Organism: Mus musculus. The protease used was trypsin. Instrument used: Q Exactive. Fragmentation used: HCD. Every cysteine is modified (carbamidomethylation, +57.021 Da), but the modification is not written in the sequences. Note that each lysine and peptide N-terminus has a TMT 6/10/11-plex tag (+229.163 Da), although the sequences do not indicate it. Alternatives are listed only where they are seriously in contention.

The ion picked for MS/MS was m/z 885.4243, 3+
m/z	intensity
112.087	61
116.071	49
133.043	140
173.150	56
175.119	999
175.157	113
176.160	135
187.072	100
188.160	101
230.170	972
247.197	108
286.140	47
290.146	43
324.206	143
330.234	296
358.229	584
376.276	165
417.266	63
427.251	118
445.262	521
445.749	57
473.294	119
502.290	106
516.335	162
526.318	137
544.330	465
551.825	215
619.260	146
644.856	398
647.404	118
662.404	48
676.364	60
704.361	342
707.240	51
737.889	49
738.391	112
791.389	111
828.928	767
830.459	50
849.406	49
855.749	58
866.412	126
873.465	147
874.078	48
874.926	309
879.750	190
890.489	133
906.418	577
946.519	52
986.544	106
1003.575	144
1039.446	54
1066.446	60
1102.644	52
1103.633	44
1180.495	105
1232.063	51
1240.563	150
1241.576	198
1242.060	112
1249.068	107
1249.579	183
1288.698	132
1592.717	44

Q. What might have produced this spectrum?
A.
1) QSVCSDCNGEGEVINEKDR (firm, 99%)

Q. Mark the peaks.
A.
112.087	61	imm(R-NH3)
116.071	49	?
133.043	140	imm(C(cam))
173.150	56	?
175.119	999	y1
175.157	113	?
176.160	135	?
187.072	100	GE internal
188.160	101	?
230.170	972	intact tag
247.197	108	?
286.140	47	GEV internal
290.146	43	y2
324.206	143	y3 2+
330.234	296	a1
358.229	584	b1
376.276	165	?
417.266	63	a2
427.251	118	b2-H2O
445.262	521	b2
445.749	57	y5 2+
473.294	119	KD internal
502.290	106	y6 2+
516.335	162	a3
526.318	137	b3-H2O
544.330	465	b3
551.825	215	y7 2+
619.260	146	?
644.856	398	y9 2+
647.404	118	y3
662.404	48	?
676.364	60	a4
704.361	342	b4
707.240	51	?
737.889	49	y11 2+
738.391	112	?
791.389	111	b5
828.928	767	?
830.459	50	?
849.406	49	?
855.749	58	?
866.412	126	y13-NH3 2+
873.465	147	y5-NH3
874.078	48	?
874.926	309	y13 2+
879.750	190	precursor-NH3 3+
890.489	133	y5
906.418	577	b6
946.519	52	?
986.544	106	y6-NH3
1003.575	144	y6
1039.446	54	?
1066.446	60	b7
1102.644	52	y7
1103.633	44	?
1180.495	105	b8
1232.063	51	b18-NH3 2+
1240.563	150	?
1241.576	198	?
1242.060	112	?
1249.068	107	?
1249.579	183	?
1288.698	132	y9
1592.717	44	?

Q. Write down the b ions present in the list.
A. b1, b2, b3, b4, b5, b6, b7 and b8.

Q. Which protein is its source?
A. DnaJ homolog subfamily A member 2 (Dnaja2, Q9QYJ0), residues 183 to 201.

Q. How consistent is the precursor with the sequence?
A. The m/z calculates to 885.4232, so the error is +1.2 ppm.